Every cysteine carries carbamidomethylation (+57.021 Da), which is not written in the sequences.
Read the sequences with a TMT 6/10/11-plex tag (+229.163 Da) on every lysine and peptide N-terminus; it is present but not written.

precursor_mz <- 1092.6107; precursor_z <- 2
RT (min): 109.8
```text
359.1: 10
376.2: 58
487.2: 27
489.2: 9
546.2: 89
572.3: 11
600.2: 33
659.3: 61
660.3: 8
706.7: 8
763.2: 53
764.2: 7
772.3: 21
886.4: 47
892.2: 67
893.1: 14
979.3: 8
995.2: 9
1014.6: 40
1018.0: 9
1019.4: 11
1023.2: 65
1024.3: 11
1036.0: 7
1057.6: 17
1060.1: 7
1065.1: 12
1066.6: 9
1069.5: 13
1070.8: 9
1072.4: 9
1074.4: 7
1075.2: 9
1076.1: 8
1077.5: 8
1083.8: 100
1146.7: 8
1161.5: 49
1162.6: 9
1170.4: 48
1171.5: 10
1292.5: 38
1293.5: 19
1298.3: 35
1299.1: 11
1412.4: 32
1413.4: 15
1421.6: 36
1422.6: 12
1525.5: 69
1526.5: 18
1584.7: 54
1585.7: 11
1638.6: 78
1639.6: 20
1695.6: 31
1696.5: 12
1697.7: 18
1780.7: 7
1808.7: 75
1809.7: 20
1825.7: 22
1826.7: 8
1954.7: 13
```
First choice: EQLYEMFQNILGIK (confident, 99%)
Chemical formula: C95[13C]8H164N20[15N]2O27S | Theoretical neutral mass: 2183.2066 Da | Intensity explained: 89% | Bonds covered: 13 of 13 | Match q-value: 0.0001 | Protein's organism: Mus musculus | Precursor neutral mass: 2183.207 Da | Residues whose order the peaks leave open: none
Identified fragments:
| m/z | ion |
|---|---|
| 359.1 | b1 or y1-17 |
| 376.2 | y1 |
| 487.2 | b2 |
| 489.2 | y2 |
| 546.2 | y3 |
| 572.3 | a3 |
| 600.2 | b3 |
| 659.3 | y4 |
| 660.3 | y4+i |
| 763.2 | b4 |
| 764.2 | b4+i |
| 772.3 | y5 |
| 886.4 | y6 |
| 892.2 | b5 |
| 893.1 | b5+i |
| 995.2 | a6 |
| 1014.6 | y7 |
| 1023.2 | b6 |
| 1024.3 | b6+i |
| 1083.8 | parent-18(2+) |
| 1161.5 | y8 |
| 1162.6 | y8+i |
| 1170.4 | b7 |
| 1171.5 | b7+i |
| 1292.5 | y9 |
| 1293.5 | y9+i |
| 1298.3 | b8 |
| 1412.4 | b9 |
| 1413.4 | b9+i |
| 1421.6 | y10 |
| 1422.6 | y10+i |
| 1525.5 | b10 |
| 1526.5 | b10+i |
| 1584.7 | y11 |
| 1585.7 | y11+i |
| 1638.6 | b11 |
| 1639.6 | b11+i |
| 1695.6 | b12 |
| 1696.5 | b12+i |
| 1697.7 | y12 |
| 1780.7 | a13 |
| 1808.7 | b13 |
| 1809.7 | b13+i |
| 1825.7 | y13 |
| 1826.7 | y13+i |

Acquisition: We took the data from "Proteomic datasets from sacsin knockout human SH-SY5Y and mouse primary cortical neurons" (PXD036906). The sample was obtained from Mus musculus. The protein sample was treated with trypsin for digestion. Peptide fragmentation: CID. Fragments were measured at unit resolution, so match them within 0.5 m/z.